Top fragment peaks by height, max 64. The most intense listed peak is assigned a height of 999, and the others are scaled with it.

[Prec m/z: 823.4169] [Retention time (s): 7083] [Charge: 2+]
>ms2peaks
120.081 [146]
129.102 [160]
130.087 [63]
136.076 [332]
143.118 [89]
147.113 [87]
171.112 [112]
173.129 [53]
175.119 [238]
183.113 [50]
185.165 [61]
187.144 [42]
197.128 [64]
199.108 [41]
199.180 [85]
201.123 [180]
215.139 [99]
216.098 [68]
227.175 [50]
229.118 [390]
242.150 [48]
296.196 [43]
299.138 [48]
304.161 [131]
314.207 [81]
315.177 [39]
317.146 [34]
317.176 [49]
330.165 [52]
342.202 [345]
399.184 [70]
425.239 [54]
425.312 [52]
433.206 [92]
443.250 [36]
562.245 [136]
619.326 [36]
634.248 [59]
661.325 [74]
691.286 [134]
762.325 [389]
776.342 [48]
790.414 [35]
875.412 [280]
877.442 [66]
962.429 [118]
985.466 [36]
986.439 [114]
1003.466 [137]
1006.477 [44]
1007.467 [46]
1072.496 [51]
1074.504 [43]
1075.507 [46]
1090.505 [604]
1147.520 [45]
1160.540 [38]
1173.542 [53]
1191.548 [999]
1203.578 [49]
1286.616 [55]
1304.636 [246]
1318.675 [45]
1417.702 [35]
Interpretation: IDLLTSQLAEEEER (confident)
Elemental formula: C69H116N18O28 | Calculated monoisotopic mass: 1644.8206 Da | Explained intensity: 69% | Bonds covered: 12 of 13 | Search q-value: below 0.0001 | Measured neutral mass: 1644.819 Da | Order taken from the database: I1-D2
Interpreted peaks:
175.119 → y_1
304.161 → y_2
433.206 → y_3
562.245 → y_4
691.286 → y_5
762.325 → y_6
875.412 → y_7
1003.466 → y_8
1090.505 → y_9
1191.548 → y_10
1304.636 → y_11
1417.702 → y_12
229.118 → b_2
342.202 → b_3
985.466 → y_8-H2O
986.439 → y_8-NH3
1072.496 → y_9-H2O
1173.542 → y_10-H2O
1286.616 → y_11-H2O
201.123 → a_2
314.207 → a_3
187.144 → internal LT-CO
197.128 → internal LT-H2O
199.180 → internal LL-CO
215.139 → internal LT
216.098 → internal SQ
227.175 → internal LL
242.150 → internal QL
317.146 → internal TSQ
443.250 → internal DLLT

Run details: The biological material was derived from Schistosoma mansoni. Proteolysis was carried out with trypsin.